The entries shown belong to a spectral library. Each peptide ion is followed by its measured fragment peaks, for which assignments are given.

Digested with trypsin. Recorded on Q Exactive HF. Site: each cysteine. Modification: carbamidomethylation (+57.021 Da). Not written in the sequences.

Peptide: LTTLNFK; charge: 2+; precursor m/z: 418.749
70.0658[0.027];
72.0816[0.043];
74.0607[0.055] immonium T;
84.0452[0.018];
84.0815[0.041] immonium K-NH3;
86.0971[1.000] immonium L/I;
87.0561[0.032] immonium N;
97.1906[0.014];
110.0717[0.014];
120.0811[0.042] immonium F;
125.1077[0.025];
129.1026[0.065] y1-H2O;
130.0867[0.026] y1-NH3;
136.0762[0.014];
142.1229[0.098];
147.1131[0.051] y1;
152.1072[0.047];
169.1336[0.029];
175.1198[0.011];
185.0928[0.013] internal TT-H2O;
187.1444[0.198] a2;
197.1285[0.027] b2-H2O;
203.1031[0.017] internal TT;
215.1395[0.091] b2;
228.1342[0.022] internal LN;
234.1237[0.030] internal NF-CO;
262.1197[0.014] internal NF;
276.1699[0.014] y2-H2O;
294.1816[0.078] y2;
298.1778[0.019] b3-H2O;
329.1827[0.035] internal TLN;
344.1955[0.038];
391.1974[0.033] y3-NH3;
408.2252[0.087] y3;
430.2330[0.012] internal TTLN;
521.3087[0.041] y4;
622.3571[0.109] y5;
670.3582[0.010];
687.3820[0.020];
723.4055[0.085] y6;
733.3906[0.011]
Chance of being right: 0.99

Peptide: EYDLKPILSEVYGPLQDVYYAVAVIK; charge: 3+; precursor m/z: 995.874
211.1444[0.472] internal PI;
213.1624[0.109] internal VI;
217.0820[0.220] internal SE;
226.1196[0.156];
240.1352[0.190];
240.1705[0.165];
242.1506[0.159] internal LQ;
244.0941[0.172] internal QD;
248.3154[0.094];
252.0621[0.123];
260.1973[0.313] y2;
265.1194[0.258] a2;
268.1661[0.314] internal GPL;
278.1234[0.126];
293.1148[0.144] b2;
316.1509[0.160] internal SEV;
318.1447[0.113] internal YGP;
324.2274[0.190] internal PIL;
339.2024[0.502] internal PLQ;
359.2659[0.188] y3;
390.1286[0.243] b3-H2O;
396.2256[0.221] internal GPLQ;
398.1660[0.114];
403.2332[0.125];
408.1410[0.370] b3;
430.3043[0.462] y4;
452.3253[0.163] internal LKPI;
454.2293[0.285] internal PLQD;
493.2341[0.127] a4;
511.2480[0.180];
521.2240[0.204] b4;
522.3037[0.115];
529.3712[0.225] y5;
540.3013[0.179] internal PILSE;
553.2982[0.112] internal PLQDV;
568.2708[0.110];
600.4097[0.272] y6;
612.2764[0.132];
630.8567[0.146];
639.3757[0.256] internal PILSEV;
649.3167[0.112] b5;
668.4066[0.120];
683.3074[0.124];
705.8846[0.121];
715.3306[0.137];
739.9194[0.271] y13²⁺;
740.4219[0.290] y13²⁺ iso1;
755.0496[0.112];
763.4789[0.618] y7;
767.4693[0.203];
768.4280[0.225] y14²⁺;
787.4327[0.157];
841.4379[0.189] b7-H2O;
859.4615[0.212] b7;
911.4370[0.203];
926.5399[1.000] y8;
972.5418[0.192] b8;
979.4932[0.165];
1025.5972[0.561] y9;
1059.5763[0.148] b9;
1078.8762[0.150];
1140.6370[0.969] y10;
1170.6221[0.229] b10-H2O;
1186.6388[0.177];
1188.6259[0.760] b10;
1200.5969[0.146];
1251.6556[0.308] y11-NH3;
1257.6372[0.212];
1268.6956[0.743] y11;
1287.6901[0.363] b11;
1433.7419[0.173] b12-NH3;
1450.7538[0.282] b12;
1478.8295[0.517] y13;
1479.8081[0.301];
1489.7521[0.166] b13-H2O;
1507.7722[0.378] b13;
1535.8417[0.606] y14;
1536.8741[0.256];
1698.9078[0.239] y15
Chance of being right: 0.99

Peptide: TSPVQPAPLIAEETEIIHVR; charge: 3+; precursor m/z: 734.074
161.0923[0.225] a2;
169.0976[0.246];
169.1339[0.888];
171.0766[0.050] b2-H2O;
173.0925[0.066];
175.1194[0.258] y1;
183.1495[0.358];
185.0919[0.068];
189.0873[0.154] b2;
197.1289[0.700];
201.0875[0.156];
208.1084[0.070];
209.0929[0.048];
211.1445[0.544];
213.0870[0.049];
214.1552[0.179];
226.1192[0.080];
228.1350[0.112];
231.0980[0.061];
243.1337[0.046];
259.0928[0.051];
266.1505[0.183] internal PAP;
268.1299[0.210] b3-H2O;
274.1877[0.180] y2;
280.1302[0.047];
282.1817[0.106] internal APL;
286.1403[0.086] b3;
295.6696[0.060];
297.1562[0.113] internal QPA;
297.1921[0.063];
307.1771[0.050];
324.2287[0.238] internal PLI;
325.1878[1.000] internal PVQ;
330.1284[0.046] internal AEE;
349.1876[0.058];
351.2409[0.097];
357.2134[0.069] a4;
377.1825[0.079];
379.2349[0.306] internal PAPL;
385.2084[0.100] b4;
394.2184[0.048] y3-NH3;
395.2650[0.130] internal APLI;
408.7539[0.071];
411.2472[0.456] y3;
462.2724[0.125];
464.3279[0.064];
490.2696[0.158] y8-NH3²⁺;
492.3216[0.164] internal PAPLI;
493.2778[0.120] internal EIIH;
495.2580[0.069] b5-H2O;
507.9586[0.050];
524.3315[0.360] y4;
564.3753[0.048];
599.3195[0.090];
600.3313[0.075];
603.3610[0.051];
637.4163[0.267] y5;
655.8640[0.086];
656.3671[0.093];
693.4078[0.048];
703.4146[0.239];
752.4226[0.058];
760.4321[0.129] y13²⁺;
760.9305[0.438];
761.4315[0.700];
766.4605[0.198] y6;
767.4617[0.240];
796.4538[0.075];
796.9514[0.090];
816.5005[0.062];
817.5054[0.101];
844.9741[0.225];
845.4771[0.420];
867.5070[0.324] y7;
868.5090[0.370];
888.5458[0.053];
891.4919[0.046] b9;
892.4891[0.053];
900.0002[0.178];
900.5012[0.469];
979.5374[0.064];
996.5479[0.248] y8;
997.5499[0.403] y18-H2O²⁺;
1108.5798[0.060];
1109.5883[0.061];
1125.5929[0.247] y9;
1126.5955[0.470];
1179.6218[0.059];
1180.6188[0.070];
1196.6296[0.405] y10;
1197.6316[0.910];
1309.7146[0.133] y11;
1310.7192[0.323];
1423.7990[0.078];
1519.8503[0.046] y13;
1520.8518[0.211];
1521.8558[0.305];
1592.8921[0.053];
1688.9474[0.071];
1689.9482[0.143]
Chance of being right: 0.99

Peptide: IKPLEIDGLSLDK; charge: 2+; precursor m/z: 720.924
101.0716[0.021];
101.1079[0.012] immonium K;
102.0556[0.019] immonium E;
110.0719[0.042];
120.0812[0.062];
129.1027[1.000] y1-H2O;
130.0867[0.036] y1-NH3;
133.4102[0.012];
136.0759[0.060];
143.1184[0.023];
147.1132[0.062] y1;
156.0773[0.011];
157.0977[0.013];
159.0922[0.013];
169.0976[0.013];
169.1343[0.012];
171.1129[0.015];
173.1286[0.015];
175.1197[0.037];
183.1136[0.011];
183.1496[0.185];
185.0927[0.011];
185.1293[0.012];
197.1285[0.016];
197.1650[0.017];
200.1031[0.010];
200.1398[0.020];
201.1240[0.026];
211.1446[0.117];
215.1392[0.022];
225.1600[0.015] b2-NH3;
226.1192[0.020];
226.1563[0.011];
228.1358[0.011];
229.1189[0.012];
240.1345[0.014] internal GLS-H2O;
242.1501[0.011];
242.1867[0.075] b2;
243.1326[0.018];
244.1293[0.015] y2-H2O;
254.1503[0.022];
258.1461[0.012] internal GLS;
262.1405[0.047] y2;
340.1875[0.119] internal PLE;
355.1607[0.013];
367.2346[0.015];
375.2259[0.021] y3;
425.2763[0.012];
453.2722[0.033] internal PLEI;
462.2566[0.034] y4;
568.3001[0.011] internal PLEID;
575.3425[0.013] y5;
600.3322[0.037] y11²⁺;
600.8326[0.156];
632.3626[0.076] y6;
655.8763[0.010];
664.8804[0.040];
730.3848[0.011];
747.3903[0.112] y7;
748.3929[0.129];
860.4756[0.049] y8;
861.4789[0.081];
971.5132[0.011] y9-H2O;
972.5217[0.025];
989.5176[0.050] y9;
990.5187[0.104];
1054.5573[0.019];
1102.6051[0.016] y10;
1103.6056[0.053];
1182.6471[0.026];
1199.6577[0.054] y11;
1200.6569[0.244]
Chance of being right: 0.99

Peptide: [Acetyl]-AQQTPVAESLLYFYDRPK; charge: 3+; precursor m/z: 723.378
155.0820[0.076];
159.0913[0.257];
169.0978[0.088];
169.1338[0.607];
171.1131[0.154];
171.1498[0.179];
173.1289[0.135];
175.1198[0.431];
183.1494[0.092];
184.1082[0.085];
185.0929[0.188];
185.1290[0.104];
189.0698[0.142];
189.0873[0.171];
197.1288[0.407];
199.1083[0.134];
200.1409[0.072];
201.0877[0.081];
201.1237[0.122];
202.1193[0.078];
204.0870[0.130];
211.1444[0.109];
212.1036[0.141];
213.0869[0.194];
214.1188[0.140] a2;
215.1396[0.090];
217.0821[0.346];
229.1177[0.086];
230.1141[0.138];
239.1147[0.146];
240.0983[0.362];
242.1140[0.688] b2;
244.1660[0.102] y2;
257.1250[0.278];
257.1610[0.075];
259.1415[0.192];
260.1067[0.112];
268.1667[0.267] internal PVA;
280.1663[0.097] internal TPV-H2O;
283.1439[0.152];
288.1203[0.109] internal AES;
298.1756[0.081] internal TPV;
316.1505[0.159];
324.1204[0.122];
341.1472[0.126];
358.1743[0.083] internal QQT;
369.2160[0.104] internal TPVA;
370.1735[0.172] b3;
397.2096[0.254] internal PVAE;
400.2670[0.342] y3;
461.2100[0.459];
471.2225[0.153] b4;
480.2476[0.096];
484.2435[0.107] internal PVAES;
489.2736[0.081];
515.3000[0.188] y4;
532.3125[0.094];
551.3026[0.100];
579.3087[0.179];
591.2598[0.118];
597.3288[0.109] internal PVAESL;
608.2795[0.917];
633.2488[0.105];
678.3592[0.499] y5;
679.3760[0.278];
707.3481[0.823];
710.4051[0.075];
751.3902[0.210] y12²⁺;
752.9292[0.236];
780.4296[0.128];
783.2824[0.105];
806.4168[0.493];
825.4277[0.731] y6;
849.4507[0.323] y14²⁺;
849.9508[0.454] y14²⁺ iso1;
899.9760[0.079] y15²⁺;
900.4705[0.141] y15²⁺ iso1;
905.4830[0.080];
907.0291[0.078];
918.4554[0.083];
919.4587[0.083];
936.4753[0.083];
938.5010[0.077];
955.5223[0.144];
962.5132[0.188];
967.5145[0.075];
988.4918[1.000] y7;
1050.5602[0.081];
1082.5397[0.107];
1101.5731[0.550] y8;
1214.6621[0.183] y9;
1264.4808[0.098];
1301.6945[0.350] y10;
1430.7354[0.180] y11;
1431.7329[0.221] y11 iso1;
1501.7629[0.480] y12;
1504.8330[0.107];
1600.8480[0.105] y13;
1601.8313[0.092];
1697.8960[0.129] y14
Chance of being right: 0.99